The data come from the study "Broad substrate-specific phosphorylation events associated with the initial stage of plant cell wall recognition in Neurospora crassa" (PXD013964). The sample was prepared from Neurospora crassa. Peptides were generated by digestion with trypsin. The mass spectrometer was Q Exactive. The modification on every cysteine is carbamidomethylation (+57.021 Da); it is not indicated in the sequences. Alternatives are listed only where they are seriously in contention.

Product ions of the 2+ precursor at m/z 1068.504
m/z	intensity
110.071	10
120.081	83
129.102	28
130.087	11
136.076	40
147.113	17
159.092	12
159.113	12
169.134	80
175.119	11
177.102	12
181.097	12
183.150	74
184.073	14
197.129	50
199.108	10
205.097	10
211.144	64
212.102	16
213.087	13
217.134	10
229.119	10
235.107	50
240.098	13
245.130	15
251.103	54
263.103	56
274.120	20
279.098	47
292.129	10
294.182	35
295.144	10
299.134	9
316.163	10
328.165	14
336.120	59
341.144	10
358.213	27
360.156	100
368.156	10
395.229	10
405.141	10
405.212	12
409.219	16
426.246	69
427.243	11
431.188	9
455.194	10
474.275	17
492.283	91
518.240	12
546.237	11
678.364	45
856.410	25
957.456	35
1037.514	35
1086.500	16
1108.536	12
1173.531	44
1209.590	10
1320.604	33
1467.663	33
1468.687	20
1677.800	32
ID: DFPVPIFFSETGCNVPGPR
How sure: probable, 90%
Share of listed intensity explained: 38%
Bond coverage: 11 of 18
Organism: Neurospora crassa
Assigned peaks:
  175.12 y1
  426.25 y4
  856.41 y8
  957.46 y9
  1086.50 y10
  1173.53 y11
  1320.60 y12
  1467.66 y13
  1677.80 y15
  263.10 b2
  360.16 b3
  409.22 y4-17
  235.11 a2
  294.18 internal PVP
  358.21 internal PIF
  120.08 immonium F